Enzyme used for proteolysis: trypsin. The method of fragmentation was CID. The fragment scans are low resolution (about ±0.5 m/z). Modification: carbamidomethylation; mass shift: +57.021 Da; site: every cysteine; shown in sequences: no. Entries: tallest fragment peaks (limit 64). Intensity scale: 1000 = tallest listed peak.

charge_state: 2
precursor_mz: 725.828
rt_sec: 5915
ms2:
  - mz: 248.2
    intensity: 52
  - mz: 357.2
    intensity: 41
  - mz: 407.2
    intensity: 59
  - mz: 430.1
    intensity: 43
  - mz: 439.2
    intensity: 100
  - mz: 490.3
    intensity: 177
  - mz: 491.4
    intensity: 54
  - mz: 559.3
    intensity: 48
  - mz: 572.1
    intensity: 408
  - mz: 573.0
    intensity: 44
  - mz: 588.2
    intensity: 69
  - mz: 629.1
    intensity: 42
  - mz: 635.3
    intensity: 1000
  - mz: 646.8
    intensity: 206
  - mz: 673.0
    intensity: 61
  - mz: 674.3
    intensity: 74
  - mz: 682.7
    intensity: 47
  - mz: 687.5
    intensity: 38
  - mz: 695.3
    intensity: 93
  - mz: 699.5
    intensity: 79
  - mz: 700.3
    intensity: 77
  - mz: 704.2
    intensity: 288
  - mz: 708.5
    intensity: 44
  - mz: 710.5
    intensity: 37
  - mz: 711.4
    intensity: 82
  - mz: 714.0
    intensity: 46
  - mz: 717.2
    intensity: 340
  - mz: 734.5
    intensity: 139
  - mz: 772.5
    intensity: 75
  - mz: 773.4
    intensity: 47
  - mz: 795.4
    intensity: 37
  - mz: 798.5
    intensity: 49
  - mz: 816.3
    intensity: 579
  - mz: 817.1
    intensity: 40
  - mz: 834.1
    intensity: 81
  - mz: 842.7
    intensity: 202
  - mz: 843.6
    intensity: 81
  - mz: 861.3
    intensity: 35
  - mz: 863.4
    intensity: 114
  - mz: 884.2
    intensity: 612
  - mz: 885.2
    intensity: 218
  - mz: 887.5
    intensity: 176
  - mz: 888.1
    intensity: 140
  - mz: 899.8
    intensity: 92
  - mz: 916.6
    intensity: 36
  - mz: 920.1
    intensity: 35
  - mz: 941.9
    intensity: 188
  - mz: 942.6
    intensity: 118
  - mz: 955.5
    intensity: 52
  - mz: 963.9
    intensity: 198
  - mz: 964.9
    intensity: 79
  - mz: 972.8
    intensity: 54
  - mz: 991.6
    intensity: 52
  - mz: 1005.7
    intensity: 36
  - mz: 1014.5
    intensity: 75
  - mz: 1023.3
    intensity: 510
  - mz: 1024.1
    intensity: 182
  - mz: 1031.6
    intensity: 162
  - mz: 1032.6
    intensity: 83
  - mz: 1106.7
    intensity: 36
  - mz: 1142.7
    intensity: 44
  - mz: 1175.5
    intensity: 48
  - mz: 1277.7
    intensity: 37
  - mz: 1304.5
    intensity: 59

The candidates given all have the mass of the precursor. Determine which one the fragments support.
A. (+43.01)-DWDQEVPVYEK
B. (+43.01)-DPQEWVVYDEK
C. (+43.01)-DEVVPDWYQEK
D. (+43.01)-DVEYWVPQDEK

(+43.01)-DWDQEVPVYEK, candidate A.

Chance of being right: 0.85
Marked peaks:
439.2  y3
635.3  y5
734.5  y6
863.4  y7
991.6  y8
646.8  y10^2
588.2  b4
816.3  b6
1175.5  b9
1304.5  b10
817.1  b6 iso1